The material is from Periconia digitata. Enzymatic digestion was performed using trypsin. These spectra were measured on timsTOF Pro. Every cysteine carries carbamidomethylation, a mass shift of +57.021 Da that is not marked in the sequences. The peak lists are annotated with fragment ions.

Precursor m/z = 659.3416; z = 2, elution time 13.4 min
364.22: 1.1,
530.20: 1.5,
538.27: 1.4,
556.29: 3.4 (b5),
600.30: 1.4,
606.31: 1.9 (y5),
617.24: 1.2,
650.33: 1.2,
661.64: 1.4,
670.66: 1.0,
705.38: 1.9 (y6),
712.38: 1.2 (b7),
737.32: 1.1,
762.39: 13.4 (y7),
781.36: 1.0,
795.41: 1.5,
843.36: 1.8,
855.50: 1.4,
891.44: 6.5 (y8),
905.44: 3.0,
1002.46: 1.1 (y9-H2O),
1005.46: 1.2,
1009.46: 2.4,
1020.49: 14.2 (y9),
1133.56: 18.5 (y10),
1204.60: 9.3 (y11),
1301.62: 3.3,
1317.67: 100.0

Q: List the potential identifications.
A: LAIEEGVEDSKK
Confidence: 99%

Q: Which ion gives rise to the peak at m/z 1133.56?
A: Ion y10 is the peak at m/z 1133.56: the last 10 residues (IEEGVEDSKK), charge 1+.

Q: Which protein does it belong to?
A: Inositol hexakisphosphate and diphosphoinositol-pentakisphosphate kinase (PDIGIT_LOCUS13782, A0A9W4UTC1), residues 827 to 838.

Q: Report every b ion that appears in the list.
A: b5 and b7.